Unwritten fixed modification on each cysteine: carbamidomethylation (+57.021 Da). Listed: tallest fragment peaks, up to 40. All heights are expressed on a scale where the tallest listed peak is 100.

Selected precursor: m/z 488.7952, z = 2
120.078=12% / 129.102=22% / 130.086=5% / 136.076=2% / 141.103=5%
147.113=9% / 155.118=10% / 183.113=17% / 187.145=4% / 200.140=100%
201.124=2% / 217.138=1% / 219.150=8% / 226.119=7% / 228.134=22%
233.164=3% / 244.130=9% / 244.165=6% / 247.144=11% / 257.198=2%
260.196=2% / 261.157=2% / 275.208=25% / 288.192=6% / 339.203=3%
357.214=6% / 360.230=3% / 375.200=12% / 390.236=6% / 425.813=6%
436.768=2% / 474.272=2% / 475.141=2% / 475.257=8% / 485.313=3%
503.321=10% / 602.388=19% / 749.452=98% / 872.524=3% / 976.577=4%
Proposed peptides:
1) NIFVLDKK 0.99
Calculated monoisotopic mass: 975.5753 Da | Error: +0.5 ppm | Explained intensity: 83% | Cleavages seen: 6 of 7 | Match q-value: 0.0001 | Measured neutral mass: 975.576 Da | Stretches of unproven order: N1-I2
Peak identities:
immonium F: 120.078
y1-H2O: 129.102
y1-NH3: 130.086
y1: 147.113
a2: 200.140
internal FV-CO: 219.150
b2: 228.134
internal DK: 244.130
internal FV: 247.144
y2-H2O: 257.198
y2: 275.208
internal LDK: 357.214
internal IFV: 360.230
b3: 375.200
y3: 390.236
b4: 474.272
internal FVLD: 475.257
y4-H2O: 485.313
y4: 503.321
y5: 602.388
y6: 749.452
prec: 976.577

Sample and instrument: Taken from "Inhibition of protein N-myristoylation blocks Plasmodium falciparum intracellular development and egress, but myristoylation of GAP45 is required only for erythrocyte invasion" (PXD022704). Biological source: Plasmodium falciparum 3D7. Experimental condition: strain: 3D7; material: schizont-stage parasites (saponin-lysed infected erythrocytes); treatment: vehicle (DMSO); time: 11 hours labelling, 34 to 45 hours post-invasion; medium: RPMI 1640 with Albumax II; extract: YnMyr-labelled proteins, neutravidin enriched. The proteins were cleaved with trypsin. Tandem mass spectra were obtained on Q Exactive.